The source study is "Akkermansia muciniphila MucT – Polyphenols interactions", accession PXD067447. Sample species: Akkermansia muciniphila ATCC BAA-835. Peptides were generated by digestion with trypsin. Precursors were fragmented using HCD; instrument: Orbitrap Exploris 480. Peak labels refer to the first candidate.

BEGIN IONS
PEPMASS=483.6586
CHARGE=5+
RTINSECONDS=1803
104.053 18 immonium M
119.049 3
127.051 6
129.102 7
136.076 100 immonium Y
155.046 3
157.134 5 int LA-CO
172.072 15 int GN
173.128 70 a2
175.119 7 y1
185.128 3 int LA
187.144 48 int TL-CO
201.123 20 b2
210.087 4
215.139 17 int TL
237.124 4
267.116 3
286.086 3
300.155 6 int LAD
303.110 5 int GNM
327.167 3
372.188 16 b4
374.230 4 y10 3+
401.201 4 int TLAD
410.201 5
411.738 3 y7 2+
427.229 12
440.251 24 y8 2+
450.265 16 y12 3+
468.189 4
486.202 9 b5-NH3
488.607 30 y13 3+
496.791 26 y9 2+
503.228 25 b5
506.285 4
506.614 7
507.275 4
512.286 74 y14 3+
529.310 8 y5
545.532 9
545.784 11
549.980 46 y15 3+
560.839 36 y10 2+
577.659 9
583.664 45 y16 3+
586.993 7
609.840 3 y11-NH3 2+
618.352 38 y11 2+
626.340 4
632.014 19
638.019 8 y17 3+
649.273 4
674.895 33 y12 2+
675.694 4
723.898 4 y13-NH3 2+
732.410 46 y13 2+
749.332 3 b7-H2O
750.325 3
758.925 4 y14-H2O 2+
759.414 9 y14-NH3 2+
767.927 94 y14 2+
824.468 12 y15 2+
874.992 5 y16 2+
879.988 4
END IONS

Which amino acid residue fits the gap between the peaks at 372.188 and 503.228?
Between the peaks lies a gap of 131.040, matching methionine (M), for which the residue mass is 131.040.

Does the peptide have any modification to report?
No, there is none to report.

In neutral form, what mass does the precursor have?
2413.257 Da = 5 × (m/z − 1.00728).

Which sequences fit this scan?
SLGNMYTLADLDKLGHRPSAVR
Confidence in the match: 99%

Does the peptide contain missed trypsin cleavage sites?
1, located after K13.

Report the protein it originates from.
Cysteine--tRNA ligase (cysS, B2UQX2), residues 277 to 298.